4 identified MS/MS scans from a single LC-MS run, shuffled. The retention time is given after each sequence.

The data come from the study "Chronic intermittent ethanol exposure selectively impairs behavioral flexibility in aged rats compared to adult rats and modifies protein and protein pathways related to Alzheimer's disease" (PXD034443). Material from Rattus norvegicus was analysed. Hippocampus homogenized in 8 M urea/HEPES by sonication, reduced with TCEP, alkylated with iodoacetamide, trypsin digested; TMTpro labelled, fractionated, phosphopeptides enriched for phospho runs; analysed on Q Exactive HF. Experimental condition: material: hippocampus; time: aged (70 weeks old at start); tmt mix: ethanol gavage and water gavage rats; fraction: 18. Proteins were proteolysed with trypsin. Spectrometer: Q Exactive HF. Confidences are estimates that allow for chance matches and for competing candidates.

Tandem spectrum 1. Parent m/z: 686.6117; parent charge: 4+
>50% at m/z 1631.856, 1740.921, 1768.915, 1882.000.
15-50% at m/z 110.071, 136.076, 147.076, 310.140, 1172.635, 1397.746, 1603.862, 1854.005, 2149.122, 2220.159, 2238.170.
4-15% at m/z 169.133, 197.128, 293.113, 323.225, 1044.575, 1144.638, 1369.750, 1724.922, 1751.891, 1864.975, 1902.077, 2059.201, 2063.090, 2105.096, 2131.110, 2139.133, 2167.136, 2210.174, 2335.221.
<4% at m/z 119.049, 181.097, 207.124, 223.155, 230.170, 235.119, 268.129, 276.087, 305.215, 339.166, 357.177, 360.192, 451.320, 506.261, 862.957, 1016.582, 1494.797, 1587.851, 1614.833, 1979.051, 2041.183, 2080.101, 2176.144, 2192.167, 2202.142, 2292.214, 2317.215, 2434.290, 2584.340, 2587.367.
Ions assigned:
147.08,y1
310.14,y2
506.26,y4
1044.58,b6
1172.64,b7
1397.75,b9
1494.80,b10
1631.86,b11
1768.92,b12
1882.00,b13
1979.05,b14
2080.10,b15
2167.14,b16
2238.17,b17
2335.22,b18
2434.29,b19
293.11,y2-17
1614.83,b11-17
1751.89,b12-17
1864.98,b13-17
2063.09,b15-17
2149.12,b16-18
2220.16,b17-18
2317.22,b18-18
1016.58,a6
1144.64,a7
1369.75,a9
1603.86,a11
1740.92,a12
1854.01,a13
2139.13,a16
2210.17,a17
169.13,internal PV-28
197.13,internal PV
207.12,internal PH-28
235.12,internal PH
357.18,internal PTSA
360.19,internal PVY
110.07,immonium H
136.08,immonium Y
305.22,tag ion
Best hit: [TMTpro]-RPTEQQQPQPHHIPTSAPVYQ (confident)
RT (min): 31.4

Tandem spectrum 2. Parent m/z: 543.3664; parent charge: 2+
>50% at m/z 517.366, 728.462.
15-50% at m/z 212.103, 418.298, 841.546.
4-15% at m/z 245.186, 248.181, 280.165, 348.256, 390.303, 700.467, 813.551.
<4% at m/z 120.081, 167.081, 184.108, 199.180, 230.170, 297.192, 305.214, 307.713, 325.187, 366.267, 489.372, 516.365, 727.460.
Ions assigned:
245.19,y2
418.30,b1
517.37,b2
728.46,b4
841.55,b5
390.30,a1
489.37,a2
700.47,a4
813.55,a5
184.11,internal PN-28
212.10,internal PN
325.19,internal PNI
305.21,tag ion
Best hit: [TMTpro]-IVPNILL (fairly confident)
RT (min): 104.3

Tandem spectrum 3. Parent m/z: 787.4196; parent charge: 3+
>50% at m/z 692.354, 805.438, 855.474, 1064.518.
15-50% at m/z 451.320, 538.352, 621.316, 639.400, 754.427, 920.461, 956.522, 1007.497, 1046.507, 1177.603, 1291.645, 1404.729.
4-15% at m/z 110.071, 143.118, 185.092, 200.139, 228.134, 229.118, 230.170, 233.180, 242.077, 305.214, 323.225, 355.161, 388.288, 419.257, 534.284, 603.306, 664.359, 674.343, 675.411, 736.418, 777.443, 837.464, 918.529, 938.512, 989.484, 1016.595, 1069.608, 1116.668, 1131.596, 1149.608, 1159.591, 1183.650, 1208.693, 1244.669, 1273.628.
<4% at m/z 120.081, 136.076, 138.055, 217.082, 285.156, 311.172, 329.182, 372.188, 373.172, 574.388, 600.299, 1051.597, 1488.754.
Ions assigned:
451.32,y1
538.35,y2
639.40,y3
754.43,y4
855.47,y5
956.52,y6
1069.61,y7
1183.65,y8
419.26,b1
534.28,b2
621.32,b3
692.35,b4
805.44,b5
920.46,b6
1007.50,b7
1064.52,b8
1177.60,b9
1291.65,b10
1404.73,b11
736.42,y4-18
837.46,y5-18
938.51,y6-18
1051.60,y7-18
603.31,b3-18
674.34,b4-18
989.48,b7-18
1046.51,b8-18
1159.59,b9-18
1273.63,b10-18
1488.75,b12-17
664.36,a4
777.44,a5
1149.61,a9
200.14,internal IN-28
217.08,internal TD
228.13,internal IN
229.12,internal ID
285.16,internal GIN
311.17,internal NLT-18
329.18,internal NLT
372.19,internal SGIN
373.17,internal IDSG
305.21,tag ion
Best hit: [TMTpro]-NN[Deamidated]SAIDSGINLTTDTSK[TMTpro] (fairly confident) / [TMTpro]-N[Deamidated]NSAIDSGINLTTDTSK[TMTpro] (doubtful)
Too few site-determining ions to place the modification firmly.
RT (min): 65.3

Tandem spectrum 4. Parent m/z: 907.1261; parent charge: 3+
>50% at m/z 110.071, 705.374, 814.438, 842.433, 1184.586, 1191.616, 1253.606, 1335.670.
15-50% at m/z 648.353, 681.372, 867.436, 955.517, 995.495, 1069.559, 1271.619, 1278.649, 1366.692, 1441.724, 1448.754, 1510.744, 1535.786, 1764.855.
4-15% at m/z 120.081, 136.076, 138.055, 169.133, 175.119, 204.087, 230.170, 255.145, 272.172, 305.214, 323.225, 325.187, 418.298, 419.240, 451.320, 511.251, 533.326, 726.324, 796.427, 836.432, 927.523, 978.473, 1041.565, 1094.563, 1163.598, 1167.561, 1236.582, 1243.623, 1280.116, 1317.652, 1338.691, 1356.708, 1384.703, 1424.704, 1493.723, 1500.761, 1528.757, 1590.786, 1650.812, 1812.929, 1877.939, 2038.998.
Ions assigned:
175.12,y1
272.17,y2
419.24,y3
681.37,y5
867.44,y7
995.50,y8
1094.56,y9
1191.62,y10
1278.65,y11
1335.67,y12
1448.75,y13
1535.79,y14
1650.81,y15
1764.86,y16
1877.94,y17
418.30,b1
533.33,b2
648.35,b3
705.37,b4
842.43,b5
955.52,b6
1069.56,b7
1184.59,b8
1271.62,b9
1384.70,b10
1441.72,b11
1528.76,b12
2039.00,b17
255.15,y2-17
978.47,y8-17
1317.65,y12-18
1167.56,b8-17
1253.61,b9-18
1366.69,b10-18
1424.70,b11-17
1510.74,b12-18
814.44,a5
927.52,a6
1041.57,a7
1243.62,a9
1356.71,a10
1500.76,a12
325.19,internal PVQ
511.25,internal PVQAD
110.07,immonium H
120.08,immonium F
136.08,immonium Y
305.21,tag ion
Best hit: [TMTpro]-LDDGHLNN[Deamidated]SLGSPVQADVYFPR (confident)
RT (min): 78.0